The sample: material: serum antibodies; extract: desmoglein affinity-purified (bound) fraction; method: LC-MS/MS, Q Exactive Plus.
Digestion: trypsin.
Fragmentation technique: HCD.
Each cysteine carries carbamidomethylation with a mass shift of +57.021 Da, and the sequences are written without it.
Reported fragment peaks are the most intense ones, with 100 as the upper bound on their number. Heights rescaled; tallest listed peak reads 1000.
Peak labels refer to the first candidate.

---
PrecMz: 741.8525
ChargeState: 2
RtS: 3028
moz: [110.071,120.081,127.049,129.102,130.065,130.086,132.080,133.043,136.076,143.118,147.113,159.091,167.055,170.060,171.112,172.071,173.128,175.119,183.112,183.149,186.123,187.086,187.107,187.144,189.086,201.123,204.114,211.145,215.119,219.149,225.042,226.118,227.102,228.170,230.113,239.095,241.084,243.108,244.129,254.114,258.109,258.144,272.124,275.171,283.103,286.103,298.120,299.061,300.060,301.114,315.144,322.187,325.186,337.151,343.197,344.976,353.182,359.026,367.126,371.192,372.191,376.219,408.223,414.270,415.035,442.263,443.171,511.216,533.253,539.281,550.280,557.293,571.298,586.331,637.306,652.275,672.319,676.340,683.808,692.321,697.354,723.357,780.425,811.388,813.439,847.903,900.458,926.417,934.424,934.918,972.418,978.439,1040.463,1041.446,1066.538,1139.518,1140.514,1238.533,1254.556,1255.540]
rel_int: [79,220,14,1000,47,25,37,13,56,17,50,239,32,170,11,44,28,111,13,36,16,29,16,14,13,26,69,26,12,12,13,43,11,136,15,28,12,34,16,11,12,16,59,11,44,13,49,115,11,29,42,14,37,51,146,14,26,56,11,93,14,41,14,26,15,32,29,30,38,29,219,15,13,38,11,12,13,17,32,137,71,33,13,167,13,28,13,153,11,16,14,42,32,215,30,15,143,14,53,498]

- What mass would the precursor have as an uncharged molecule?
  1481.690 Da, i.e. (m/z − 1.00728) × 2.

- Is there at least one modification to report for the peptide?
  Yes. The peptide carries the following: deamidation on N5.

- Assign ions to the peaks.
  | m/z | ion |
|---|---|
| 120.081 | imm F |
| 175.119 | y1 |
| 211.145 | b2-NH3 |
| 228.170 | b2 |
| 244.129 | internal-KD |
| 322.187 | y2 |
| 325.186 | b3-H2O |
| 343.197 | b3 |
| 414.270 | a4 |
| 442.263 | b4 |
| 533.253 | y4-NH3 |
| 539.281 | b5-H2O |
| 550.280 | y4 |
| 557.293 | b5 |
| 672.319 | b6 |
| 683.808 | y11-NH3(2+) |
| 692.321 | y11(2+) |
| 697.354 | y5 |
| 811.388 | y6 |
| 926.417 | y7 |
| 1041.446 | y8 |
| 1140.514 | y9 |
| 1255.540 | y10 |

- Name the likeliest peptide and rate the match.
    VKDVN(deam)DNFPMFR | 99%

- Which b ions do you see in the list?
  b2, b3, b4, b5 and b6.

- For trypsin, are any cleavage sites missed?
  The peptide has 1, after K2.

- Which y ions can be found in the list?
  y1, y2, y4, y5, y6, y7, y8, y9, y10 and y11.